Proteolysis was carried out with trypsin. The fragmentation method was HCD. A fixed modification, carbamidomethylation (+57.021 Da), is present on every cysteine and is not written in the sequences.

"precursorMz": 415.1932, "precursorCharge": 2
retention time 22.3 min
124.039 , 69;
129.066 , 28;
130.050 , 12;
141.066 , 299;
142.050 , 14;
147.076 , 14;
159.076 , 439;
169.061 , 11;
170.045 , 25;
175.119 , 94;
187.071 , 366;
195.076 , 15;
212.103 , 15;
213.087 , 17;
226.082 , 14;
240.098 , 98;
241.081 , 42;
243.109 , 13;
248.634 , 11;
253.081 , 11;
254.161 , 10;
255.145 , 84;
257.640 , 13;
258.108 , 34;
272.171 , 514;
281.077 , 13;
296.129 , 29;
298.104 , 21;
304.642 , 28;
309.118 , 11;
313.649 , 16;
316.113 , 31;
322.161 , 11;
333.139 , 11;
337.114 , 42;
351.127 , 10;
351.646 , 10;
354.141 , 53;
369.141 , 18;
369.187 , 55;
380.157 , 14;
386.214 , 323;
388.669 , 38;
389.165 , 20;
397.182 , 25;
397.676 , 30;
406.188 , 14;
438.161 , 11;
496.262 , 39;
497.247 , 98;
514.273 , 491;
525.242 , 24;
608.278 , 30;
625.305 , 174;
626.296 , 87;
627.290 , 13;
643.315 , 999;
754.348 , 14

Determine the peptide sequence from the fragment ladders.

The precursor at m/z 415.1932 with charge 2+ has a neutral mass of 828.372 Da.

y ions in order from the C-terminus, measured from water plus a proton (19.018):
y1 175.119: +156.101 = R
y2 272.171: +97.052 = P
y3 386.214: +114.043 = N
y4 514.273: +128.059 = Q
y5 643.315: +129.042 = E
From the final y ion to the full peptide (MH+): 186.06 = a gap that may be W, or A + D, or E + G (this step gives no order)

b ions, from the N-terminus, starting at a proton (1.007):
b(n) 187.071: +186.064 = a gap that may be W, or A + D, or E + G (this step gives no order)
b(n) 316.113: +129.042 = E

That gives [186.064]EQNPR; these steps do not settle the rest.

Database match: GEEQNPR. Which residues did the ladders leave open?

Gap 186.064 -> GE (186.064)
Calculated mass 828.373 Da; observed 828.372 Da.

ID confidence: 99%
Ions assigned: 175.119 = y1 | 272.171 = y2 | 386.214 = y3 | 514.273 = y4 | 257.640 = y4²⁺ | 643.315 = y5 | 322.161 = y5²⁺ | 187.071 = b2 | 316.113 = b3 | 254.161 = y2-H2O | 255.145 = y2-NH3 | 369.187 = y3-NH3 | 496.262 = y4-H2O | 497.247 = y4-NH3 | 625.305 = y5-H2O | 313.649 = y5-NH3²⁺ | 754.348 = y6-H2O | 169.061 = b2-H2O | 298.104 = b3-H2O | 159.076 = a2 | 406.188 = parent-H2O²⁺ | 212.103 = int NP | 240.098 = int EQ-H2O | 243.109 = int QN | 258.108 = int EQ